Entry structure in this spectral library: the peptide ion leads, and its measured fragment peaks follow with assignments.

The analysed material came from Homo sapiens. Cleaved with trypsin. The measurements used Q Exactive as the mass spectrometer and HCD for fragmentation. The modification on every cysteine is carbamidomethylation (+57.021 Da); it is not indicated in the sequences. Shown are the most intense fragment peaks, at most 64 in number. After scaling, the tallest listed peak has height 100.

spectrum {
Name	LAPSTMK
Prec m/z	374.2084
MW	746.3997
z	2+
|| mass || Relative % || assignment ||
|| 101.469 || 4 ||  ||
|| 102.056 || 4 ||  ||
|| 102.799 || 3 ||  ||
|| 103.424 || 3 ||  ||
|| 104.053 || 4 || Imm-M ||
|| 110.072 || 6 ||  ||
|| 129.103 || 26 || y1-H2O ||
|| 130.087 || 14 || y1-NH3 ||
|| 139.087 || 4 ||  ||
|| 147.113 || 31 || y1 ||
|| 157.097 || 6 || int PS-CO ||
|| 157.134 || 100 || a2 ||
|| 167.082 || 4 || int PS-H2O ||
|| 175.119 || 6 ||  ||
|| 185.093 || 8 || int PS ||
|| 185.129 || 43 || b2 ||
|| 197.130 || 7 ||  ||
|| 199.181 || 5 ||  ||
|| 201.124 || 4 ||  ||
|| 210.987 || 3 ||  ||
|| 260.141 || 4 || y2-H2O ||
|| 268.131 || 21 || int PST-H2O ||
|| 278.153 || 14 || y2 ||
|| 282.147 || 95 || y5++ ||
|| 282.178 || 7 || b3 ||
|| 285.009 || 4 ||  ||
|| 286.012 || 9 ||  ||
|| 286.141 || 22 || int PST ||
|| 287.008 || 23 ||  ||
|| 288.008 || 26 ||  ||
|| 289.006 || 5 ||  ||
|| 325.849 || 4 ||  ||
|| 341.182 || 4 ||  ||
|| 356.071 || 20 ||  ||
|| 357.068 || 9 ||  ||
|| 358.070 || 51 ||  ||
|| 359.066 || 11 ||  ||
|| 361.190 || 5 || y3-H2O ||
|| 379.201 || 15 || y3 ||
|| 389.184 || 8 ||  ||
|| 399.168 || 5 ||  ||
|| 417.178 || 5 || int PSTM ||
|| 466.235 || 32 || y4 ||
|| 544.246 || 3 ||  ||
|| 545.275 || 7 || y5-H2O ||
|| 563.203 || 7 ||  ||
|| 563.288 || 100 || y5 ||
|| 634.323 || 16 || y6 ||
|| 687.028 || 4 ||  ||
}
How sure: secure